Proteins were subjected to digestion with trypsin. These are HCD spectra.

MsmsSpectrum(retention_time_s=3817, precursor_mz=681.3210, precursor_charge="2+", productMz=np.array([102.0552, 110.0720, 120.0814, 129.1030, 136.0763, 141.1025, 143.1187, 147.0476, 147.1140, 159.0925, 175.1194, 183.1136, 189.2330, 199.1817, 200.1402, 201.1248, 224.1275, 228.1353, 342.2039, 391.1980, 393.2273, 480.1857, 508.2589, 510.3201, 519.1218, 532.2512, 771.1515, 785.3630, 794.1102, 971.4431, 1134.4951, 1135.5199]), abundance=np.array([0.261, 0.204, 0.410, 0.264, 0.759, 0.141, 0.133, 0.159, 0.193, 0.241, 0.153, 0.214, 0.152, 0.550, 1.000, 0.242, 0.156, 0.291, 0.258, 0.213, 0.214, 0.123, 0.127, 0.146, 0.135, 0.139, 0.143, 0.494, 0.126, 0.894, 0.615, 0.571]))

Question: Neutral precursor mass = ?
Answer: It comes to 1360.627 Da, via (m/z − 1.00728) × 2.

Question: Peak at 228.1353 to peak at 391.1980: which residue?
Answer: Between the peaks lies a gap of 163.0627, matching tyrosine (Y), for which the residue mass is 163.0633.

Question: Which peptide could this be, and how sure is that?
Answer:
1. NLYWNYDAFR | confident, 99%

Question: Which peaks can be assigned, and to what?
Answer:
a2	200.14
y7	971.44
Y immonium	136.08
y8	1134.50
y6	785.36
F immonium	120.08
b2	228.14
W immonium	159.09
y3	393.23
b3	391.20
y1	175.12
y4	508.26